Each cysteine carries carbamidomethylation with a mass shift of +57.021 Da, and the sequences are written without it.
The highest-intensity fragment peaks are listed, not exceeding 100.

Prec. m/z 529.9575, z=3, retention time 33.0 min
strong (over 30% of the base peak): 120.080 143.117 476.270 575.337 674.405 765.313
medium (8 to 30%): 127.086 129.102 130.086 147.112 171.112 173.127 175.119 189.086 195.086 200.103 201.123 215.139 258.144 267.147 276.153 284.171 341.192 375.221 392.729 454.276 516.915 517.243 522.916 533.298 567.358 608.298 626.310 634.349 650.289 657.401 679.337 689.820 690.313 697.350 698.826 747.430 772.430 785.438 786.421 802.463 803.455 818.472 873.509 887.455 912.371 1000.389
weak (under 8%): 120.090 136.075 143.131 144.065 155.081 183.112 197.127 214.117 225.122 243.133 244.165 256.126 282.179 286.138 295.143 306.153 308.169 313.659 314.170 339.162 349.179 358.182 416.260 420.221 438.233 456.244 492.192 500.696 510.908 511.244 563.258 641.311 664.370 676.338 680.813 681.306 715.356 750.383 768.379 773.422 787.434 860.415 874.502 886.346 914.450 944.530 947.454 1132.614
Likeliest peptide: GPTTVSTAAQVVTVEK
P(correct): 0.99
Formula: C68H118N18O25 | Theoretical neutral mass: 1586.8516 Da | Error: -0.6 ppm | Share of listed intensity explained: 31% | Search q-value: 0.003 | Protein match: Guanyl-specific ribonuclease pgl-3 (pgl-3, G5EBV6) | Location: 465-480 | Species: Caenorhabditis elegans | Stretches of unproven order: G1-P2, T4-V5, S6-T7
Fragment annotation:
a2 127.086
y1-18 129.102
y1-17 130.086
y1 147.112
b2 155.081
b3 256.126
y2-18 258.144
y2 276.153
b4-18 339.162
y3 375.221
y7-18^2 392.729
b5-18 438.233
b5 456.244
y4 476.270
y5 575.337
b7-18 626.310
y6 674.405
b8-18 697.350
b8 715.356
b9-18 768.379
y7-17 785.438
y7 802.463
y8 873.509
b10 914.450
y9 944.530
y11 1132.614

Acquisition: The sample was taken from Caenorhabditis elegans. Proteolysis: trypsin. Spectra were recorded on Orbitrap Exploris 480 using HCD fragmentation.